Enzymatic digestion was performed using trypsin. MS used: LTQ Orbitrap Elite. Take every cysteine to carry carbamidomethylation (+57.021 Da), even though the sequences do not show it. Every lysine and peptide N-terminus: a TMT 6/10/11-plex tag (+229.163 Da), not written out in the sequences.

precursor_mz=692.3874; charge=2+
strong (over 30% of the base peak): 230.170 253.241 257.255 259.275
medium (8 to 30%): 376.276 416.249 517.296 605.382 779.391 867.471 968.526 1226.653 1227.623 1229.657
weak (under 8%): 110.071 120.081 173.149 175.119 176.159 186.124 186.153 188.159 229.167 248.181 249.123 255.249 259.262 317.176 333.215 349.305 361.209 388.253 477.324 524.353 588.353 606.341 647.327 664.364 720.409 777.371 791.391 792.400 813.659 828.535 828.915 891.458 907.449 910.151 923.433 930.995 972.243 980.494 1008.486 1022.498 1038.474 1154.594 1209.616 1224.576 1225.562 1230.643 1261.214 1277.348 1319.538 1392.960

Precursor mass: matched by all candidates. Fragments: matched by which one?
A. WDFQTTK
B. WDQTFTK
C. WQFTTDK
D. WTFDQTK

Option: D; peptide: WTFDQTK.

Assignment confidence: high
Assignments:
* 376.276 = y1
* 477.324 = y2
* 605.382 = y3
* 720.409 = y4
* 867.471 = y5
* 968.526 = y6
* 416.249 = b1
* 517.296 = b2
* 664.364 = b3
* 779.391 = b4
* 907.449 = b5
* 588.353 = y3-NH3
* 388.253 = a1
* 120.081 = imm F
* 230.170 = cleaved tag